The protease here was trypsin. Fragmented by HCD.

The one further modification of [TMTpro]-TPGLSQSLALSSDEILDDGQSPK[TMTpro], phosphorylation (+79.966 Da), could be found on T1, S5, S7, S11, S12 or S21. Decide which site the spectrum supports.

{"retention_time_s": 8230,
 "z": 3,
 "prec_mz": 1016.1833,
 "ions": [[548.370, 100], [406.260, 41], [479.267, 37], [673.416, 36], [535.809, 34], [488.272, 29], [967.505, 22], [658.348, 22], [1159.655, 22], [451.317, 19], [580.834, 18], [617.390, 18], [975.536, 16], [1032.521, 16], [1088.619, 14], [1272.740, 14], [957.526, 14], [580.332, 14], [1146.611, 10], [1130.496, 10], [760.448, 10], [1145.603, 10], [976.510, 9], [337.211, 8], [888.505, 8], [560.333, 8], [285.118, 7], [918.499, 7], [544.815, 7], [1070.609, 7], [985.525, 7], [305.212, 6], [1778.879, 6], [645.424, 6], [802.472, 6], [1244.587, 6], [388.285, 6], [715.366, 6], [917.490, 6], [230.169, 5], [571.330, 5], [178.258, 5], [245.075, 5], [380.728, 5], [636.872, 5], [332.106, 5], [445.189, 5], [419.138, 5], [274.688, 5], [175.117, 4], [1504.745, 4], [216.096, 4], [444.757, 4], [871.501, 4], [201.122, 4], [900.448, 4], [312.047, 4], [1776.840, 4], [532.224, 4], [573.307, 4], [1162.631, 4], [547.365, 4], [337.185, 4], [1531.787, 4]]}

With the modification on S21 there is a fit to y3 at 715.366, y5 at 900.448 and y7 at 1130.496; with it on S12 there is not. Ion(s) y3 at 715.366, y5 at 900.448 and y7 at 1130.496: match for S21, no match for S11. There is a fit between b7 at 975.536, b8 at 1088.619 and b9 at 1159.655 and S21, and none between b7 at 975.536, b8 at 1088.619 and b9 at 1159.655 and S7. The modification lies on S21, hence [TMTpro]-TPGLSQSLALSSDEILDDGQS[Phospho]PK[TMTpro].

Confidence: confident, 99%
Peak identities: y2 at 548.37 | b1 at 406.26 | b4 at 673.42 | b9 at 1159.66 | y1 at 451.32 | y3-H3PO4 at 617.39 | b7 at 975.54 | y7-H3PO4 at 1032.52 | b8 at 1088.62 | b10 at 1272.74 | b7-H2O at 957.53 | y8-H3PO4 M+1 at 1146.61 | y7 at 1130.50 | b5 at 760.45 | y8-H3PO4 at 1145.60 | b6 at 888.51 | b3 at 560.33 | b8-H2O at 1070.61 | whole tag at 305.21 | a4 at 645.42 | y5-H3PO4 at 802.47 | y3 at 715.37 | y6-H3PO4 at 917.49 | int(DE) at 245.08 | int(SDE) at 332.11 | int(SDEI) at 445.19 | int(SSDE) at 419.14 | y2^2 at 274.69 | int(SQ) at 216.10 | int(LS) at 201.12 | y5 at 900.45 | y8-H3PO4^2 at 573.31